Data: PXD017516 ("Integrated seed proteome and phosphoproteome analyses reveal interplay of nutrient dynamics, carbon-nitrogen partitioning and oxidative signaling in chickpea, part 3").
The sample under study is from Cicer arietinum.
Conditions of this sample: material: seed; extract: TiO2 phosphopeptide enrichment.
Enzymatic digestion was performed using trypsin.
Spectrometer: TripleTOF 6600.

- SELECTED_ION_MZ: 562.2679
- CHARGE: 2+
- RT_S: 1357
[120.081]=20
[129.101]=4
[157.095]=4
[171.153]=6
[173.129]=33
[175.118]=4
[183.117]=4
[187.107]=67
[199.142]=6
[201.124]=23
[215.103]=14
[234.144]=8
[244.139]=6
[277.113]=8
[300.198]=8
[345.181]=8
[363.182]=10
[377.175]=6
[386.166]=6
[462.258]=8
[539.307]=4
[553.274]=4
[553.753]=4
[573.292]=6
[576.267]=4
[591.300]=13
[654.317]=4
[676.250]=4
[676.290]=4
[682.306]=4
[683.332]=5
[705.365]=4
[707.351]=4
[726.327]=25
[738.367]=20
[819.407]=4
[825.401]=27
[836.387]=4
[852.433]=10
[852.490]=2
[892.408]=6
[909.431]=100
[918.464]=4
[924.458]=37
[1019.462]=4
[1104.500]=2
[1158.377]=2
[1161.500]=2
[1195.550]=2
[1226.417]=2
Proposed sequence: DVGNFEVESK, firm, 99%
Mods: none
Theoretical neutral mass: 1122.5193 Da
Error: +1.7 ppm
Explained intensity: 52%
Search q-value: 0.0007
From protein: Seed biotin-containing protein SBP65 (LOC101504303, A0A1S2XET4)
Stretches of unproven order: D1-V2, G3-N4, S9-K10
Annotation:
- imm. F, 120.081
- y1-H2O, 129.101
- VG internal, 157.095
- a2, 187.107
- b2, 215.103
- y2, 234.144
- y3-H2O, 345.181
- y3, 363.182
- b4, 386.166
- y4, 462.258
- p-NH3²⁺, 553.753
- y5-H2O, 573.292
- y5, 591.300
- y6, 738.367
- y8-NH3, 892.408
- y8, 909.431